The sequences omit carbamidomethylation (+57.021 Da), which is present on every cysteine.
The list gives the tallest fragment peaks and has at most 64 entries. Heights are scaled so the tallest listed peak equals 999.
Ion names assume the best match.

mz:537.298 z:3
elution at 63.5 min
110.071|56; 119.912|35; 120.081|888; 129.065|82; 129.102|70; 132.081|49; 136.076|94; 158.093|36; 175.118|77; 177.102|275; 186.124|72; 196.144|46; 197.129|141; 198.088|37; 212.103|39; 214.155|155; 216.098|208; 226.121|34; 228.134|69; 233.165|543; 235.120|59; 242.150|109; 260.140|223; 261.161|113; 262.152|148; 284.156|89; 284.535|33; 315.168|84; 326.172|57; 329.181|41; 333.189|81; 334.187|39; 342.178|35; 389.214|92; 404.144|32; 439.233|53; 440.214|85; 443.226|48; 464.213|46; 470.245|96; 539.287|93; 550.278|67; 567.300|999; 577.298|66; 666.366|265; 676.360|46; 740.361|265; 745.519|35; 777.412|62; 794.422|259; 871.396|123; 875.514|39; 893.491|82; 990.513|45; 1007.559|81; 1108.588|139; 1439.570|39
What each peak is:
175.118 y1 +R
333.189 y3 +TG
470.245 y4 +H
567.300 y5 +P
284.156 y5^2
666.366 y6 +V
794.422 y7 +Q
893.491 y8 +V
1108.588 y10 +TN
261.161 b2 +FL
389.214 b3 +Q
158.093 y1-NH3
550.278 y5-NH3
777.412 y7-NH3
990.513 y9-NH3
233.165 a2
197.129 internal VP
198.088 internal TN-H2O
214.155 internal LQ-CO
216.098 internal TN
228.134 internal VQ
235.120 internal PH
242.150 internal LQ
329.181 internal ITN
334.187 internal VPH
342.178 internal NVQ
443.226 internal TNVQ
110.071 imm(H)
120.081 imm(F)
Ranked matches: {"FLQITNVQVPHTGR": "almost certain, 99%"}
Modified residues: none
Monoisotopic mass: 1608.8736 Da
Protein: Hemicentin-1 (HMCN1, Q96RW7)
Protein's organism: Homo sapiens
Observed mass: 1608.872 Da
Order taken from the database: F1-L2, T5-N6, T12-G13

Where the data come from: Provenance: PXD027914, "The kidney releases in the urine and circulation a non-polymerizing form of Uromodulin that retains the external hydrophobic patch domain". Species sampled: Homo sapiens. The sample: material: urine; method: Orbitrap Exploris 480, FAIMS 3 compensation voltages, 180 min gradient. Digestion protease: trypsin. Method used for fragmentation: HCD.